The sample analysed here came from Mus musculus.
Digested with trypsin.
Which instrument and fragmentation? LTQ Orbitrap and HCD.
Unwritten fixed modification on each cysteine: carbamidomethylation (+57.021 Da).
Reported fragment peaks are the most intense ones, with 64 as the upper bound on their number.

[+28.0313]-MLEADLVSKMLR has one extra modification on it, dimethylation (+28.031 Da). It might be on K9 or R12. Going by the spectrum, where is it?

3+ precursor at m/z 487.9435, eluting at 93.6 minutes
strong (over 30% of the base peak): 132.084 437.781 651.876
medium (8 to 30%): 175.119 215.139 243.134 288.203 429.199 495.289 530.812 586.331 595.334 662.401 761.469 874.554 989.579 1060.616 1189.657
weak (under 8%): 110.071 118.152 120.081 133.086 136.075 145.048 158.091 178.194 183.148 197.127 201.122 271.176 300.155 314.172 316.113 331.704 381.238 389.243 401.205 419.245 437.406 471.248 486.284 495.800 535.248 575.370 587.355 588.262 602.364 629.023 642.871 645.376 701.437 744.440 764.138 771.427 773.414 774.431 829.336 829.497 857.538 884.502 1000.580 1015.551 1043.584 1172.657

The evidence from y1 at 175.119, y2 at 288.203 and y3 at 419.245 fits K9 and not R12. Position of the modification: K9. Written out: [+28.0313]-MLEADLVSK[+28.0313]MLR.

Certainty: 0.90
Explained peaks:
mz,ion
175.12,y1
288.20,y2
419.25,y3
575.37,y4
662.40,y5
331.70,y5(2+)
761.47,y6
381.24,y6(2+)
874.55,y7
437.78,y7(2+)
989.58,y8
495.29,y8(2+)
1060.62,y9
530.81,y9(2+)
1189.66,y10
595.33,y10(2+)
651.88,y11(2+)
1043.58,b9
158.09,y1-NH3
271.18,y2-NH3
645.38,y5-NH3
744.44,y6-NH3
486.28,y8-H2O(2+)
586.33,y10-H2O(2+)
642.87,y11-H2O(2+)
132.08,a1
215.14,internal-LE-CO
243.13,internal-LE
300.16,internal-ADL
314.17,internal-LEA
316.11,internal-EAD
429.20,internal-LEAD
133.09,a1 iso1